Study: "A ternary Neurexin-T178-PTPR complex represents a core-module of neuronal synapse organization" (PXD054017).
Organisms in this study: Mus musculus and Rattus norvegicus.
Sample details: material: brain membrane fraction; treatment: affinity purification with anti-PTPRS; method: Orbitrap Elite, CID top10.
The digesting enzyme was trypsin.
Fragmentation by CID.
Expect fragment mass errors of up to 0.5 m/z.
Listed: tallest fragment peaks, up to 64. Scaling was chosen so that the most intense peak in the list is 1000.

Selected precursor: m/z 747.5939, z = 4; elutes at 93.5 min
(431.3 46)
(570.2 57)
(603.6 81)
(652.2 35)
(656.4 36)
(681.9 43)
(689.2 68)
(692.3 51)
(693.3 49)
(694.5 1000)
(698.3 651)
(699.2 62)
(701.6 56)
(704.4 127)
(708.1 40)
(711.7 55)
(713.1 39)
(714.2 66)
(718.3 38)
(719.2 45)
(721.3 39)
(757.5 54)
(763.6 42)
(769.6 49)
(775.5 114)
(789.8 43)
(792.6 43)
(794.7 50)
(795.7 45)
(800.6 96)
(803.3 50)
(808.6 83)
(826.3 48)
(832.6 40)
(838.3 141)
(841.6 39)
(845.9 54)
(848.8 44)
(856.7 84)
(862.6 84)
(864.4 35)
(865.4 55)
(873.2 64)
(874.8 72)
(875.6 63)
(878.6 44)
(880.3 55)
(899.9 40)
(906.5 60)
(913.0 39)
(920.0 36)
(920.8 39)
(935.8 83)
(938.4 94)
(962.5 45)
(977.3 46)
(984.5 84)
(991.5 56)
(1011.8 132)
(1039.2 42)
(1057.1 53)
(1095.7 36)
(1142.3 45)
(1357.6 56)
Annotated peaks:
603.6: y6
704.4: y7
775.5: y8
878.6: y16++
570.2: b6
913.0: b17++
757.5: y8-H2O
856.7: y9-H2O or b9-NH3
984.5: b10-H2O or y18-H2O++
Likeliest peptide: SGALQIESSEETDQ(deam)GKYEC(cam)VATNSAGVR
Posterior probability: 0.55
Alternatives: SGALQIESSEETDQGKYEC(cam)VATNSAGVR isolated at M+1 - 0.30
The extra dalton could be deamidation or an isotope peak.
Observed mass: 2986.346 Da